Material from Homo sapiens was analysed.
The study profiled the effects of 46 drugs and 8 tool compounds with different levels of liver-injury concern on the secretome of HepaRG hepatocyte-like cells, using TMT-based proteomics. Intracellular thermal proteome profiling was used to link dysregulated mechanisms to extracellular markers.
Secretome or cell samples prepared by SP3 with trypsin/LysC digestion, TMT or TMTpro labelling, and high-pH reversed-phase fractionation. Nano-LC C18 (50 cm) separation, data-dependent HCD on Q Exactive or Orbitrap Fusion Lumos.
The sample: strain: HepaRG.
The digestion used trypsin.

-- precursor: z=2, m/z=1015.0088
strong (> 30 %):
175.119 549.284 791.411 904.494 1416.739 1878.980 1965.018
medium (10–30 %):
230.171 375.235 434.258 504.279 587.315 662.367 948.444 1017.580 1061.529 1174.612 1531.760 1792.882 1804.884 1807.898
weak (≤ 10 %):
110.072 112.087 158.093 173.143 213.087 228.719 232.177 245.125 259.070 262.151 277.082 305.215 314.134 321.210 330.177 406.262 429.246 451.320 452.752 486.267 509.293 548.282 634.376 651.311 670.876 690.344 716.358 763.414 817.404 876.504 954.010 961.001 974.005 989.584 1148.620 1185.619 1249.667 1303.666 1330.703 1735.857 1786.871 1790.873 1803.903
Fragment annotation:
112.087 → R-NH3 immonium
158.093 → y1-NH3
175.119 → y1
245.125 → y2-NH3
262.151 → y2
305.215 → intact tag
375.235 → y3
406.262 → a1
434.258 → b1
486.267 → y4-H2O
504.279 → y4
549.284 → b2
587.315 → y5-CH4SO
634.376 → a3
651.311 → y5
662.367 → b3
716.358 → y6-CH4SO
763.414 → a4
791.411 → b4
817.404 → y7-CH4SO
876.504 → a5
904.494 → b5
948.444 → y8-CH4SO
989.584 → a6
1017.580 → b6
1061.529 → y9-CH4SO
1148.620 → b7
1174.612 → y10-CH4SO
1249.667 → b8
1416.739 → y12-CH4SO
1531.760 → y13-CH4SO
Top hit: (tmtpro)-EDLELIMTEM(ox)EISR (near certain)
Theoretical neutral mass: 2028.0080 Da | Matched intensity: 58% | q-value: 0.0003 | From protein: Huntingtin-interacting protein K (HYPK, Q9NX55) | Position in protein: 85-98 | Protein's organism: Homo sapiens